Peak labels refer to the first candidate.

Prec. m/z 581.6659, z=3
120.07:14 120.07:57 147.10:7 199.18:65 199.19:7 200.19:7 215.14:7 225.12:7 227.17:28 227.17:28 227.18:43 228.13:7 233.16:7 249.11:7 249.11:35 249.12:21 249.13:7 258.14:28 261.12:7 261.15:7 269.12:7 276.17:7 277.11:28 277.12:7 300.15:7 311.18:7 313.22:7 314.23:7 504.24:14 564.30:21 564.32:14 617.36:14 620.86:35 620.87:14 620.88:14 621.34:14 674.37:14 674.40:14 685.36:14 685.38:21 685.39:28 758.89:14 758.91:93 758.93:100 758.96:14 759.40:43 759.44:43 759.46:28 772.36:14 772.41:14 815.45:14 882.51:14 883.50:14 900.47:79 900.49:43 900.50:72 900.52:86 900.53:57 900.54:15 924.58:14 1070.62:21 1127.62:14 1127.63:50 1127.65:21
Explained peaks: 674.37 -> y5; 900.47 -> y7; 1127.62 -> y10; 564.30 -> y10^2+; 620.86 -> y11^2+; 685.36 -> y12^2+; 758.91 -> y13^2+; 815.45 -> y14^2+; 227.18 -> b2
Rank 1: LLFELGGIPERELEK [99%]
Modifications: none | Theoretical neutral mass: 1741.9614 Da | Precursor mass error: +8.3 ppm | Explained intensity: 21%

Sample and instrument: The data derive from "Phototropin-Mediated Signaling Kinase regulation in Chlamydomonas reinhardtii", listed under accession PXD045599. Sample organism: Chlamydomonas reinhardtii. Digested with trypsin. Note that the instrument was TripleTOF 5600.